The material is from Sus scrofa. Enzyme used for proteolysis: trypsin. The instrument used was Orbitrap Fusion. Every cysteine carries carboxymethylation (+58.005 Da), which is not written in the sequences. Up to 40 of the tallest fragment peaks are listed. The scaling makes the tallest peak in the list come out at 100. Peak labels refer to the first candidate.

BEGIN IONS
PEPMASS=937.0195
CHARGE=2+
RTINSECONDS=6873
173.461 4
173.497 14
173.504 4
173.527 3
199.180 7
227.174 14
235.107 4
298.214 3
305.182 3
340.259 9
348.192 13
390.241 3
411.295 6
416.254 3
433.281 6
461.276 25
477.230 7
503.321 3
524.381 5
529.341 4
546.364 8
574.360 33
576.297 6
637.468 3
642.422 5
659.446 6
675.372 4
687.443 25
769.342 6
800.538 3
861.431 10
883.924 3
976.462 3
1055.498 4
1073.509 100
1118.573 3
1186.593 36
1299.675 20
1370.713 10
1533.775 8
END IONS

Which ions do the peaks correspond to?
305.182 [y3 +SAK]; 477.230 [y5 +GD]; 576.297 [y6 +V]; 675.372 [y7 +V]; 861.431 [y9 +GE]; 976.462 [y10 +D]; 1073.509 [y11 +P]; 1186.593 [y12 +L]; 1299.675 [y13 +I]; 1370.713 [y14 +A]; 1533.775 [y15 +Y]; 227.174 [b2 +LL]; 340.259 [b3 +I]; 503.321 [b4 +Y]; 574.360 [b5 +A]; 687.443 [b6 +I]; 1055.498 [y11-H2O]; 199.180 [a2]; 546.364 [a5]; 659.446 [a6]; 235.107 [YA internal]; 298.214 [AIL internal]; 348.192 [IYA internal]; 390.241 [LIY internal]; 461.276 [LIYA internal]

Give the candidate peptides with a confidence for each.
LLIYAILPDGEVVGDSAK (99%)

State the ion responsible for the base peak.
The peak at m/z 1073.509 is assigned to y11, which represents the last 11 residues (PDGEVVGDSAK), charge 1+.

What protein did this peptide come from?
Alpha-2-macroglobulin (A2M, A0A8D1JCS4), residues 588 to 605; it is shared, with other genes numbering 11.

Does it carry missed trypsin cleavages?
No missed sites.